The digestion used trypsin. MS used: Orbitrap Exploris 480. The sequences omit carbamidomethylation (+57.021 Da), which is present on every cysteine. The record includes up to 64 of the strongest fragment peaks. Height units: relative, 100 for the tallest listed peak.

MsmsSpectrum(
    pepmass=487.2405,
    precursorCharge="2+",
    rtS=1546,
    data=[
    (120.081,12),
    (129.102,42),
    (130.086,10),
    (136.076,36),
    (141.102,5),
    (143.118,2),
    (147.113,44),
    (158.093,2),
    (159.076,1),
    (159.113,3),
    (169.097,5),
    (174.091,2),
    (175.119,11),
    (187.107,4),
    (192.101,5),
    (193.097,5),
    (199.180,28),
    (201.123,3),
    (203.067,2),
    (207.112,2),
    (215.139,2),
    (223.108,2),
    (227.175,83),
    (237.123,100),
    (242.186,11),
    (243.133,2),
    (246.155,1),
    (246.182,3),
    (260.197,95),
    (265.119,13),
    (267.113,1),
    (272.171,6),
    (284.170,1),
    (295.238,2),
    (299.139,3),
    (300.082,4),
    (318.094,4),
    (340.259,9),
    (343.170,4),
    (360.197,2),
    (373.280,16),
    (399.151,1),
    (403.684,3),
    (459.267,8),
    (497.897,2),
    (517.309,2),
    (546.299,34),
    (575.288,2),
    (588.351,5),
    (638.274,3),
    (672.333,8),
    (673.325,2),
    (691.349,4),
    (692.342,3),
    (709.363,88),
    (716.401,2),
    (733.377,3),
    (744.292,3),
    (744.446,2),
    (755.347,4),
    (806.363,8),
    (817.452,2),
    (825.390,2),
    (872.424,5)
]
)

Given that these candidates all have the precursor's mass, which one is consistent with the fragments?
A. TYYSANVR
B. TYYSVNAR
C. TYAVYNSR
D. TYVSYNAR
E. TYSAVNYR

(B)
Matches among the b and y ions: 6 for A, 8 for B, 4 for C, 6 for D and 4 for E.

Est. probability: 99%
Interpreted peaks: 136.08 = immonium Y, 158.09 = y1-NH3, 175.12 = y1, 237.12 = a2, 246.16 = y2, 265.12 = b2, 343.17 = y3-NH3, 360.20 = y3, 459.27 = y4, 546.30 = y5, 691.35 = y6-H2O, 692.34 = y6-NH3, 709.36 = y6, 872.42 = y7